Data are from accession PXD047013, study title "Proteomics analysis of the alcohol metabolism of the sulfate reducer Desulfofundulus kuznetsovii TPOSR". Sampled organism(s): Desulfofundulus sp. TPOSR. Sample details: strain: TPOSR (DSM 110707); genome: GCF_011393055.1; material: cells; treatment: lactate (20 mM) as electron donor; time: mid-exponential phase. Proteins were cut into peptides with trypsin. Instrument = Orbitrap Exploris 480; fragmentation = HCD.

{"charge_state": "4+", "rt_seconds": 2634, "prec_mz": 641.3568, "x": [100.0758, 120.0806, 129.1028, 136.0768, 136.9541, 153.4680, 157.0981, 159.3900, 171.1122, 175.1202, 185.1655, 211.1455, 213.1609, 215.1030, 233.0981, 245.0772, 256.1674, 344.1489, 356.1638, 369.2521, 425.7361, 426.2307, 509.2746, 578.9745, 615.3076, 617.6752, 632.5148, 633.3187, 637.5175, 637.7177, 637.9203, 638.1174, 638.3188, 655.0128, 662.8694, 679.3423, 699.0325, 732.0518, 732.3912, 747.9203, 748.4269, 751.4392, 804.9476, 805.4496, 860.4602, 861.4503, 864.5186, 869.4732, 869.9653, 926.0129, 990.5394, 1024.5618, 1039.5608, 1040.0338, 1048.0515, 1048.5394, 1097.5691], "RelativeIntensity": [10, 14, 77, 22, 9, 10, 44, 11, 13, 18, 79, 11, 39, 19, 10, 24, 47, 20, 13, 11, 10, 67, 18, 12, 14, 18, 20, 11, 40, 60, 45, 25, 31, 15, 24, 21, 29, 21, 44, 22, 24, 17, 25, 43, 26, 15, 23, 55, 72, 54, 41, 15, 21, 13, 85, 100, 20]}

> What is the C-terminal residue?
Arginine, i.e. R.

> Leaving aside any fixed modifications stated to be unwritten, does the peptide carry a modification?
No modifications to list.

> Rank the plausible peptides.
GVVLVDEIENGLHHSVLYKVWR - 0.99

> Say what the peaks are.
[(1048.0515, "y17++"), (185.1655, "internal-VL-CO"), (129.1028, "a2+"), (869.4732, "y14++"), (926.0129, "y15++"), (256.1674, "b3+"), (157.0981, "b2+"), (732.3912, "y18+++ M+1"), (805.4496, "y13++ M+1"), (990.5394, "y16++"), (213.1609, "internal-VL"), (699.0325, "y17+++"), (860.4602, "y14-H2O++"), (804.9476, "y13++"), (245.0772, "internal-DE"), (662.8694, "y10++"), (748.4269, "y12++ M+1"), (864.5186, "y6+"), (747.9203, "y12++"), (136.0768, "imm Y"), (732.0518, "y18+++"), (344.1489, "internal-VDE"), (1097.5691, "y18++"), (215.1030, "internal-VD"), (617.6752, "y15+++"), (175.1202, "y1+"), (751.4392, "y5+"), (171.1122, "internal-GL"), (369.2521, "b4+")]

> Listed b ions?
b2, b3 and b4.